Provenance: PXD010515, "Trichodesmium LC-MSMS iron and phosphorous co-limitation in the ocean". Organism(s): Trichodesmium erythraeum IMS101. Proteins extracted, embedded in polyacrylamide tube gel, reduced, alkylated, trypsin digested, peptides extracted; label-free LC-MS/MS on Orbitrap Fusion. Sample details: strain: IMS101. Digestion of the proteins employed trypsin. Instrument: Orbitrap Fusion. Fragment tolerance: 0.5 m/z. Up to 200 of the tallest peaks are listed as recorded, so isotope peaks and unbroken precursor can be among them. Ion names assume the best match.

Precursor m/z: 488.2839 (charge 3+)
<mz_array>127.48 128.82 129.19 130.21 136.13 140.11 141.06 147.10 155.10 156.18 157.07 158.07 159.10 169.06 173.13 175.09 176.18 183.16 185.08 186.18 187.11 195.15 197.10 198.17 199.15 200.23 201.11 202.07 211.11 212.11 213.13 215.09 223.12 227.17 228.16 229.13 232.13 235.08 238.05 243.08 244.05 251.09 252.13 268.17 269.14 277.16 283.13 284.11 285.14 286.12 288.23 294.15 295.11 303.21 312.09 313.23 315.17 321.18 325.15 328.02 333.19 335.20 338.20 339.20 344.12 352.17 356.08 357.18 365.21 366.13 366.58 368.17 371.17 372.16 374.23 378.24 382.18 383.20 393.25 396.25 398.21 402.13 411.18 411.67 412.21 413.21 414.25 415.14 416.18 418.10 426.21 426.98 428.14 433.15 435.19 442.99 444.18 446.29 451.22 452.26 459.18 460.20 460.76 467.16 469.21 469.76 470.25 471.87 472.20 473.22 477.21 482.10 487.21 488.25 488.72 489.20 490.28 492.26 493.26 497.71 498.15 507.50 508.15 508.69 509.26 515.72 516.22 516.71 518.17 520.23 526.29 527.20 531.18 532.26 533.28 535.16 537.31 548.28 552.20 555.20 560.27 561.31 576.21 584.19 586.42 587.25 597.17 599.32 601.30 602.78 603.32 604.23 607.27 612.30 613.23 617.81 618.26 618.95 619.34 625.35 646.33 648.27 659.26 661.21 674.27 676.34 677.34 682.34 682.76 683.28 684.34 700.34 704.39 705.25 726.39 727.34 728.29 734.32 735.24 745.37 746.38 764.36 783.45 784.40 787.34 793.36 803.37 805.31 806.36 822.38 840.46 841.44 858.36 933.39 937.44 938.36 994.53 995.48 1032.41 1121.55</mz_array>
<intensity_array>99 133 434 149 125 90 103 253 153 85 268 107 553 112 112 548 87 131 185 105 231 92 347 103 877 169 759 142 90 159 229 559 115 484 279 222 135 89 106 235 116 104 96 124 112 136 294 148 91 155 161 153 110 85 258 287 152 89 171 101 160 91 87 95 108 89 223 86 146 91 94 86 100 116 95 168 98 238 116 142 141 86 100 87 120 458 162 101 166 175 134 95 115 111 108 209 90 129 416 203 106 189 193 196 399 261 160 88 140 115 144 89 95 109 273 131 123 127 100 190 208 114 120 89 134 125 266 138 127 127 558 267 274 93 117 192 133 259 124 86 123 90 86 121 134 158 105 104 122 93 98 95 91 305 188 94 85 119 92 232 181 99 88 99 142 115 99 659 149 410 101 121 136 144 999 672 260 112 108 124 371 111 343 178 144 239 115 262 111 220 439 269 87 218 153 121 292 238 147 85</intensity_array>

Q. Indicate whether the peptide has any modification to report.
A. None.

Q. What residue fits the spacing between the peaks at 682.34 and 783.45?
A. The residue matching the gap of 101.11 is threonine (T), residue mass 101.05.

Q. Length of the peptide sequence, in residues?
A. Residues: 14.

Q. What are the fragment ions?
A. y(1) +R (175.09), y(2) +H (312.09), y(3) +T (413.21), y(5) +VL (625.35), y(6) +G (682.34), y(7) +T (783.45), y(8) +G (840.46), y(10) +GP (994.53), y(10)++ (497.71), y(12)++ +EI (618.95), b(2) +IL (227.17), b(3)-H2O (338.20), a(2) (199.15), y(4) or b(5) (526.29), y(9) or b(10) (937.44), y(3) isotope (414.25), y(7) isotope (784.40), y(8) isotope (841.44)

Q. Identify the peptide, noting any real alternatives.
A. ILEIGPGTGVLTHR 0.99

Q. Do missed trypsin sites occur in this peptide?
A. The peptide contains none.

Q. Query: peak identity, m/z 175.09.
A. mz=175.09; ion=y(1); description=the last residue (R), charge 1+

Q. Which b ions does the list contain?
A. b2.

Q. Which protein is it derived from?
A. Ribosomal RNA small subunit methyltransferase A (rsmA, Q118D2), residues 35 to 48.